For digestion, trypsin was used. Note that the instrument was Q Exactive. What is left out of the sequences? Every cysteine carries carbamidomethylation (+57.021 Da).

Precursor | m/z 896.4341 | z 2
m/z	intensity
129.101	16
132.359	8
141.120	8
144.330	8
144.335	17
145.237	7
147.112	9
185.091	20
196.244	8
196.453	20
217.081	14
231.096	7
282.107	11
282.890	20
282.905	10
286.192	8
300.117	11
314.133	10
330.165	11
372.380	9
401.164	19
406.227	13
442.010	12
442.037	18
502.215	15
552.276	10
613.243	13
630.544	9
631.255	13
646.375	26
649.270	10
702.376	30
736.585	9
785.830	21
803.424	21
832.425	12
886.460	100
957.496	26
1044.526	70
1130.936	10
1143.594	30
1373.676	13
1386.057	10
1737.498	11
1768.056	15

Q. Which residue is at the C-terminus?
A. Lysine, written K.

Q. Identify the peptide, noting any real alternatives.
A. TDTTTEVSAPSPAQASTK (0.99)

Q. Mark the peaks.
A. 129.10 y1-H2O | 147.11 y1 | 185.09 internal-PS | 217.08 b2 | 231.10 internal-TE | 300.12 b3-H2O | 330.17 internal-TEV | 401.16 b4-H2O | 406.23 y4 | 502.22 b5-H2O | 552.28 internal-PSPAQA | 631.26 b6-H2O | 649.27 b6 | 702.38 y7 | 886.46 y9 | 957.50 y10 | 1044.53 y11 | 1143.59 y12 | 1373.68 y14

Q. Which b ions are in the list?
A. b2 and b6.

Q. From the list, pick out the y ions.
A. y1, y4, y7, y9, y10, y11, y12 and y14.

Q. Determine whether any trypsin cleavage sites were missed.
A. It has none.

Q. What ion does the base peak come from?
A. Ion y9 is the peak at m/z 886.460: the last 9 residues (PSPAQASTK), charge 1+.